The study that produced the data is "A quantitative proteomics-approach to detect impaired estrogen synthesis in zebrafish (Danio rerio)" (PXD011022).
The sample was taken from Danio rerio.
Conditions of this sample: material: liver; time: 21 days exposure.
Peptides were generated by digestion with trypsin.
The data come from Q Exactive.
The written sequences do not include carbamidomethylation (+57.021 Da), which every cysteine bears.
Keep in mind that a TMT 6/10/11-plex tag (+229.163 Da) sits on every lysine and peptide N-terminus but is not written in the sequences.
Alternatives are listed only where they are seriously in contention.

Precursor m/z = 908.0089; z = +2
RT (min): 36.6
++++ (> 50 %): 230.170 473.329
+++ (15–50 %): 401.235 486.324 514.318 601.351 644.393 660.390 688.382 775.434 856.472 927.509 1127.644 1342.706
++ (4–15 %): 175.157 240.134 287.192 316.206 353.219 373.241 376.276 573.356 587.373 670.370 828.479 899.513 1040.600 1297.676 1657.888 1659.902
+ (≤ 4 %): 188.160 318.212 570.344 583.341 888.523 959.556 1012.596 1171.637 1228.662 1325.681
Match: GNLSSPAAIMGNPK, firm
Mods: only the fixed ones
Molecular formula: C73[13C]8H137N19[15N]2O23S
Theoretical neutral mass: 1814.0126 Da
Error: -5.1 ppm
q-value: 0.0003
Order taken from the database: P6-A7
Peak assignments: {"y2+": 473.329, "tag ion": 230.170, "b8+": 927.509, "b5+": 688.382, "b4+": 601.351, "a3+": 486.324, "b2+": 401.235, "b7+": 856.472, "y4+": 644.393, "b3+": 514.318, "y5+": 775.434, "a5+": 660.390, "y9+": 1127.644, "b12+": 1342.706, "b5-H2O+": 670.370, "b9+": 1040.600, "y1+": 376.276, "a8+": 899.513, "b1+": 287.192, "a4+": 573.356, "a2+": 373.241, "internal PAA": 240.134, "a7+": 828.479, "y3+": 587.373, "internal PAAI": 353.219, "y6+": 888.523, "b10+": 1171.637, "y3-NH3+": 570.344, "b4-H2O+": 583.341, "b11+": 1228.662, "a9+": 1012.596, "y7+": 959.556, "b12-NH3+": 1325.681}